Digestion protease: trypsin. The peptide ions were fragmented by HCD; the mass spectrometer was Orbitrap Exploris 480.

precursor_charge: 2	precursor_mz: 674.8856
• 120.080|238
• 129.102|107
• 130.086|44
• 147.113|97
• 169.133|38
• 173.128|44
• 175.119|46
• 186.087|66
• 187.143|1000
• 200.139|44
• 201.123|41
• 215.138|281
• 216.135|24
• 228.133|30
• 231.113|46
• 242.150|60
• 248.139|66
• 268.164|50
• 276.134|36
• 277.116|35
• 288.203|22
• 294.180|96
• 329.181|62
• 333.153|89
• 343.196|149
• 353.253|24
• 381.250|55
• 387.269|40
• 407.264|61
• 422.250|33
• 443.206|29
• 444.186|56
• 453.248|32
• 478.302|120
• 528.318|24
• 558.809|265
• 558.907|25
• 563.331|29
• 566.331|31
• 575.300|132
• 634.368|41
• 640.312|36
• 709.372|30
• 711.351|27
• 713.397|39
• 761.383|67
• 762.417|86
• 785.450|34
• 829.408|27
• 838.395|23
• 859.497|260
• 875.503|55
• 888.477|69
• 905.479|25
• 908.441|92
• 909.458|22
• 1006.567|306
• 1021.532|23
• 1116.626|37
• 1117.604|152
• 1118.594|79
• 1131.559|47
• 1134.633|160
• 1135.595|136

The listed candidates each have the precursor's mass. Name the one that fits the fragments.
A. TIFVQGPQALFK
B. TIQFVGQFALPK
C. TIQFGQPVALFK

Result: C, TIQFGQPVALFK. b and y ions that find a matching peak: 7 for A, 6 for B and 9 for C.

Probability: 0.99
Fragment annotation: 187.14 a2, 1006.57 y9, 215.14 b2, 859.50 y8, 120.08 immonium F, 1134.63 y10, 1117.60 y10-NH3, 343.20 b3, 478.30 y4, 129.10 y1-H2O, 147.11 y1, 294.18 y2, 333.15 int. QFG, 248.14 int. QF-CO, 186.09 int. GQ, 407.26 y3, 242.15 int. IQ, 381.25 int. PVAL, 268.16 int. PVA, 130.09 y1-NH3, 276.13 int. QF, 785.45 y7-NH3, 528.32 int. PVALF